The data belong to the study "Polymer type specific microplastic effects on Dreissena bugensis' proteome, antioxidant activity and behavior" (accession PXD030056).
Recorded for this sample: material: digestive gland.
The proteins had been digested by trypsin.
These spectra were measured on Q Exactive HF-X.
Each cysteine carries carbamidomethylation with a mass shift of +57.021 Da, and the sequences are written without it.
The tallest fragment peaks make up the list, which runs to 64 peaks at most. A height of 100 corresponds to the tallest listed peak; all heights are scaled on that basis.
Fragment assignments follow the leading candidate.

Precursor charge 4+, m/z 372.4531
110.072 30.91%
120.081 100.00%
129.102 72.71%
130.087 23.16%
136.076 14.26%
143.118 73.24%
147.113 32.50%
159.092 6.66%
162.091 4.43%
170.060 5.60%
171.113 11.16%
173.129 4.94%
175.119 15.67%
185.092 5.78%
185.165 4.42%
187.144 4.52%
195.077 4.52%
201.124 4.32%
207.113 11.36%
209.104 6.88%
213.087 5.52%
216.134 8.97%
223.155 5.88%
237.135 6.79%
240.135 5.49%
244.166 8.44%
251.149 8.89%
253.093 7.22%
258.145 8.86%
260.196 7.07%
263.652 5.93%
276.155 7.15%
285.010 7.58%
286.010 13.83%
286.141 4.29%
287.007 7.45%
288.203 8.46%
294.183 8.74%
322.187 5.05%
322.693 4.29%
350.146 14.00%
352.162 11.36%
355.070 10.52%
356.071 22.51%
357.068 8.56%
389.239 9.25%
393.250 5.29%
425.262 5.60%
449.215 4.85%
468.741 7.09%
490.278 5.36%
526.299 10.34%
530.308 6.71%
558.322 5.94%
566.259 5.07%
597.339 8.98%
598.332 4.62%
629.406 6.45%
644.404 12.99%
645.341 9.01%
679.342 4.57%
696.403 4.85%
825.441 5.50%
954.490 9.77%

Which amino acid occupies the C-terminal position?
K, lysine.

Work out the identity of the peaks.
  110.072 immonium H
  120.081 immonium F
  129.102 y1-H2O
  130.087 y1-NH3
  143.118 a2
  147.113 y1
  171.113 b2
  209.104 int. AH
  216.134 int. SK
  223.155 int. HI-CO
  251.149 int. HI
  258.145 y2-H2O
  263.652 y4++
  276.155 y2
  322.187 int. AHI
  389.239 y3
  468.741 y8-H2O++
  526.299 y4
  597.339 y5
  696.403 y6
  825.441 y7
  954.490 y8

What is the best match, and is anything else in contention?
* GLFSKEEVAHIEK, 99%

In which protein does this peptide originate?
Uncharacterized protein (DPMN_149074, A0A9D4FAR2, Dreissena polymorpha), residues 71 to 83; the same sequence is also encoded elsewhere (other genes: 1).

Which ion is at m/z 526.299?
m/z 526.299 corresponds to y4, i.e. the last 4 residues (HIEK), charge 1+.